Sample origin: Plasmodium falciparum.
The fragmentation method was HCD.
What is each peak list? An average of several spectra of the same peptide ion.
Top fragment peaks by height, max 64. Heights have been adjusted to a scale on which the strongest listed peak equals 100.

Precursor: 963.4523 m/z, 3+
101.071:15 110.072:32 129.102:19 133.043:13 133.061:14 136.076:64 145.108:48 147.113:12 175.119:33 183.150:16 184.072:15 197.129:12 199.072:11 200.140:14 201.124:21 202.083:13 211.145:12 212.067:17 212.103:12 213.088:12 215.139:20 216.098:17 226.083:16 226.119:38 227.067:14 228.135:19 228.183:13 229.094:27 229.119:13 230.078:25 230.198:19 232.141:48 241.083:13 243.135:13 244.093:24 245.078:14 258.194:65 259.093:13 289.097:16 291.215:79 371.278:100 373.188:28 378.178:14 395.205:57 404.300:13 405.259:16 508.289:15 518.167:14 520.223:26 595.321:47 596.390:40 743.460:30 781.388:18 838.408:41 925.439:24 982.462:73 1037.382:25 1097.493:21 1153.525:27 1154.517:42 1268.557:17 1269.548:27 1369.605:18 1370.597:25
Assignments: 175.119 y1 +R, 232.141 y2 +G, 395.205 y3 +Y, 508.289 y4 +I, 595.321 y5 +S, 781.388 y7 +GE, 838.408 y8 +G, 925.439 y9 +S, 982.462 y10 +G, 1153.525 y12 +GN, 258.194 b1 +[+144.1021]-I, 371.278 b2 +I, 596.390 b4 +PQ, 743.460 b5 +F, 378.178 y3-NH3, 230.198 a1, 183.150 int(IP-CO), 184.072 int(GSG-H2O), 197.129 int(IT-H2O), 201.124 int(SI), 202.083 int(GSG), 211.145 int(IP), 215.139 int(IT), 216.098 int(TN), 226.083 int(GGE-H2O), 226.119 int(PQ), 229.094 int(GNG), 229.119 int(DI), 230.078 int(GGD), 244.093 int(GGE), 289.097 int(C[+57.0215]Q), 373.188 int(PQF), 520.223 int(PQFM[+15.9949]), 101.071 Q immonium, 133.043 C(cam) immonium, 136.076 Y immonium, 145.108 whole tag
Suggested sequence: [+144.1021]-IIPQFM[+15.9949]C[+57.0215]QGGDITNGNGSGGESIYGR (99%)
Formula: C118[13C]3H190N35[15N]O42S2
Theoretical neutral mass: 2887.3351 Da
Backbone bonds with an ion: 14 of 25